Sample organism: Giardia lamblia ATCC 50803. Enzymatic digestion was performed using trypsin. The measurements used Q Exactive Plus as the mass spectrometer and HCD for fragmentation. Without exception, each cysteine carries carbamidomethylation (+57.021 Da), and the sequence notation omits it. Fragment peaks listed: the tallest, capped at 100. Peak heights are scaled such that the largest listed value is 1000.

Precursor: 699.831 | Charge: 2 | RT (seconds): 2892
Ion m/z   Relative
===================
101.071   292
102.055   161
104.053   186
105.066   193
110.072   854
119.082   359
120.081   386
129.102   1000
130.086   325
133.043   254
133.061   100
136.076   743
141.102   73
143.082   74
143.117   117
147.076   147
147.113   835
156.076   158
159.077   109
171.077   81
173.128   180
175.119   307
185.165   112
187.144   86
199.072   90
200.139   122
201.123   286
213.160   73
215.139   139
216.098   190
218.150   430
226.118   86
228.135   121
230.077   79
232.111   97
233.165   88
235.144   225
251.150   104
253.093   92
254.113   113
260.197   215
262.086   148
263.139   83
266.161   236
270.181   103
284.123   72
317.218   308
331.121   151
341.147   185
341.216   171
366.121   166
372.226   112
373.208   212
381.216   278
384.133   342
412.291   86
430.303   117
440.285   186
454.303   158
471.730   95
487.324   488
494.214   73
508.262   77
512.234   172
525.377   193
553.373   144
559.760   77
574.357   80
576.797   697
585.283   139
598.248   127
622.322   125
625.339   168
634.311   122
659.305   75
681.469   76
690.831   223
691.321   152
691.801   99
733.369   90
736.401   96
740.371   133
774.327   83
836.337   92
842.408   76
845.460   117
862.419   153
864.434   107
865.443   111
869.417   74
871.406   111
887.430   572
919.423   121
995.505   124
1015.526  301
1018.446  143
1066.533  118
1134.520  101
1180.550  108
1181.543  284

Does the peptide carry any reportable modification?
No, none to report.

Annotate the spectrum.
147.113 y1 | 218.150 y2 | 381.216 y3 | 625.339 y5 | 740.371 y6 | 887.430 y7 | 1015.526 y8 | 508.262 y8++ | 576.797 y9++ | 634.311 y10++ | 384.133 b3 | 512.234 b4 | 659.305 b5 | 774.327 b6 | 1018.446 b8 | 129.102 y1-H2O | 130.086 y1-NH3 | 200.139 y2-H2O | 201.123 y2-NH3 | 869.417 y7-H2O | 366.121 b3-H2O | 494.214 b4-H2O | 690.831 p-H2O++ | 691.321 p-NH3++ | 253.093 int(DH) | 266.161 int(HK) | 104.053 imm M | 110.072 imm H | 120.081 imm F | 136.076 imm Y

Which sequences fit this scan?
- MDHKFDLMYAK, near certain, 99%